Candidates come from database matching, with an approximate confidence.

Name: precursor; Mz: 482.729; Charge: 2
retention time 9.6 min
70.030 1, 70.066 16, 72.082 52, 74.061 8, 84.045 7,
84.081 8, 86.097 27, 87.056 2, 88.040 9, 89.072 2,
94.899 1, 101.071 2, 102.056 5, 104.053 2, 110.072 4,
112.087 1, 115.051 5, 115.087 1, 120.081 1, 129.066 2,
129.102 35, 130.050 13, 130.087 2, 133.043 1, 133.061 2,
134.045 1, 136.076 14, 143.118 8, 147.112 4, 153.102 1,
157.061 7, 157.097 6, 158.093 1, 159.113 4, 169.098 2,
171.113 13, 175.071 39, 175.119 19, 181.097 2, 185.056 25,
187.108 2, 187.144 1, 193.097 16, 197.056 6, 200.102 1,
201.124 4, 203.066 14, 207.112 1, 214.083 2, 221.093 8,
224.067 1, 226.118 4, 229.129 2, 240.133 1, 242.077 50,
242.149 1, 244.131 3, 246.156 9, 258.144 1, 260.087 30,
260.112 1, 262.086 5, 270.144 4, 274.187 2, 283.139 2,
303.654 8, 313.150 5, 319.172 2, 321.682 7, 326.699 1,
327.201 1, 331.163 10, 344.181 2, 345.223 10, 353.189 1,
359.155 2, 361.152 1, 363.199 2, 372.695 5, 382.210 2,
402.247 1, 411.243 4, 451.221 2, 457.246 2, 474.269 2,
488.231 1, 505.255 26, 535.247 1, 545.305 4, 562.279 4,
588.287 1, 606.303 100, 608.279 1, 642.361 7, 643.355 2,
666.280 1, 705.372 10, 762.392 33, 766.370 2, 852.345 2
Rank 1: DSGVTC(+57.02)VAR (0.99)
PTMs: carbamidomethylation on C6
Formula: C37H65N13O15S
Monoisotopic mass: 963.4444 Da
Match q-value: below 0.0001
Protein: DNA-directed RNA polymerase subunit beta (rpoB, Q1D7U3)
Position in protein: 733-741
Taxon: Myxococcus xanthus
Order taken from the database: D1-S2
Fragment annotation: y1+ (175.119) | y2+ (246.156) | y3+ (345.223) | y4+ (505.255) | y5+ (606.303) | y5++ (303.654) | y6+ (705.372) | y6++ (353.189) | y7+ (762.392) | b2+ (203.066) | b3+ (260.087) | b4+ (359.155) | y1-NH3+ (158.093) | y2-NH3+ (229.129) | y4-NH3+ (488.231) | y5-H2O+ (588.287) | y6-H2O++ (344.181) | y7-H2O++ (372.695) | b2-H2O+ (185.056) | b3-H2O+ (242.077) | a1+ (88.040) | a2+ (175.071) | a4+ (331.163) | internal GV-CO (129.102) | internal VA-CO (143.118) | internal GV (157.097) | internal VA (171.113) | internal VT (201.124) | internal SGV-H2O (226.118) | internal GVT-H2O (240.133) | internal SGV (244.131) | internal GVT (258.144) | internal TC(+57.02) (262.086) | internal VTC(+57.02) (361.152) | immonium V (72.082) | immonium T (74.061) | immonium R-NH3 (112.087) | immonium C(cam) (133.043)

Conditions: Origin (species): Myxococcus xanthus DK 1622. The sample: strain: DK1622 derivative. Digestion of the proteins employed trypsin. The mass spectrometer used for acquisition was Q Exactive.